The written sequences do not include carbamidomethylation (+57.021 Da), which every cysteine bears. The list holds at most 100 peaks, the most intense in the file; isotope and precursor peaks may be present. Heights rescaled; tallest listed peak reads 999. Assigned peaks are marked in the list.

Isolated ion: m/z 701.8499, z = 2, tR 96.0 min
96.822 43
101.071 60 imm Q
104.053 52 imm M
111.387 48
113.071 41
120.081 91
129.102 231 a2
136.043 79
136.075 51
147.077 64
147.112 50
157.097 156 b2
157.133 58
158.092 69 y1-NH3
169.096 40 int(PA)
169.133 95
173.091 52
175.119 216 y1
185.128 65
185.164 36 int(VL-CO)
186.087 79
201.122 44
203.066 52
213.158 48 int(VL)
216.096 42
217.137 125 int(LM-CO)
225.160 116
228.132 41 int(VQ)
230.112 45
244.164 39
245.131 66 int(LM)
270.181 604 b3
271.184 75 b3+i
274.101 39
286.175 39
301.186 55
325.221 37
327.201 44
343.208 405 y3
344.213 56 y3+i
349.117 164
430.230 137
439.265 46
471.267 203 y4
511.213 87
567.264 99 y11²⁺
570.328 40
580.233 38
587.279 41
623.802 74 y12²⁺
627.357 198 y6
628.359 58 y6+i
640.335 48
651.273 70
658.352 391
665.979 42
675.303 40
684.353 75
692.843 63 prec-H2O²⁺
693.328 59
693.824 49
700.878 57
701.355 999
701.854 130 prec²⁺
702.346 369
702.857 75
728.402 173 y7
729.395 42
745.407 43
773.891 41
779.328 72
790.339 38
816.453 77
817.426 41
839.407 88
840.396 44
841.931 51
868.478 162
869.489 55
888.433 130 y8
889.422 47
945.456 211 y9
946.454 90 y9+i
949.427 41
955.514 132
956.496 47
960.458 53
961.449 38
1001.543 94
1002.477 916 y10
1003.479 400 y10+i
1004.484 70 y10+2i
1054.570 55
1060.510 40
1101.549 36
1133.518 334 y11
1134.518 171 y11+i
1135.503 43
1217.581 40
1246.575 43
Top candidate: GVLMGGCTGVQPAR
How sure: 99%
Monoisotopic mass: 1401.6857 Da | Precursor error: -0.3 ppm | Share of listed intensity explained: 50% | Cleavages seen: 10 of 13 | Observed mass: 1401.685 Da | Order not shown by the fragments: G1-V2, G9-V10, P12-A13

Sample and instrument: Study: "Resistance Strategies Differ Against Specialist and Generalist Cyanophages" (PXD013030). Conditions of this sample: organism: Synechococcus; treatment: uninfected. The proteins had been digested by trypsin. Acquired on Q Exactive with HCD.